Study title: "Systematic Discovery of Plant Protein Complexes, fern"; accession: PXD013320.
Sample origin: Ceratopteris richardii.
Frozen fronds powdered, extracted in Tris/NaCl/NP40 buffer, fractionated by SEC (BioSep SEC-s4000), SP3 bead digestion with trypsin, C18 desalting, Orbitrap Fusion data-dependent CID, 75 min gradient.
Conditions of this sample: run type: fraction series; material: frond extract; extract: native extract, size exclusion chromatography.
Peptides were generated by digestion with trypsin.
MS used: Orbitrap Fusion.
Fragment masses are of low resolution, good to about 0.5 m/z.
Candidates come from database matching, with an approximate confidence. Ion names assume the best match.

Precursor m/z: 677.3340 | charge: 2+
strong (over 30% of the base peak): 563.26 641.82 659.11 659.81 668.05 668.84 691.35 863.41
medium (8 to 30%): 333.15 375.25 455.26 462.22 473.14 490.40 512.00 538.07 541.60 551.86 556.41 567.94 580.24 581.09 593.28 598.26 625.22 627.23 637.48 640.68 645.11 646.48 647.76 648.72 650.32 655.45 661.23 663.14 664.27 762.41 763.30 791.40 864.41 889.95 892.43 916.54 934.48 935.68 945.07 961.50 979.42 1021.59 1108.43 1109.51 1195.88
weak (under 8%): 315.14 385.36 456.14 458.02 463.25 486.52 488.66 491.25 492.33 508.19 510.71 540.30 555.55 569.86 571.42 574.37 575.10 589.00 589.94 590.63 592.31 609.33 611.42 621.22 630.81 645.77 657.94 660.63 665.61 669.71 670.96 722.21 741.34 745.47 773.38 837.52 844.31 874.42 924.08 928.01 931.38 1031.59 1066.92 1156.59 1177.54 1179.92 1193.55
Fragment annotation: 375.25 (y3); 462.22 (y4); 563.26 (y5); 691.35 (y6); 762.41 (y7); 863.41 (y8); 934.48 (y9); 1021.59 (y10); 1108.43 (y11); 598.26 (y12^2+); 641.82 (y13^2+); 333.15 (b4); 592.31 (b7); 663.14 (b8); 791.40 (b9); 892.43 (b10); 979.42 (b11); 1177.54 (y12-18); 315.14 (b4-18); 473.14 (b6-18); 773.38 (b9-18); 874.42 (b10-18); 961.50 (b11-18); 668.05 (p-18^2+); 864.41 (y8 iso1); 1109.51 (y11 iso1)
Interpretation: ASSSSATAQTSSLR
Certainty: 99%
Could also be: none
Mods: none
Molecular formula: C52H92N18O24
Theoretical neutral mass: 1352.6532 Da
Precursor error: +0.2 ppm
Share of listed intensity explained: 39%
Bonds covered: 11 of 13
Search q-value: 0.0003
Taxon: Ceratopteris richardii
Measured neutral mass: 1352.653 Da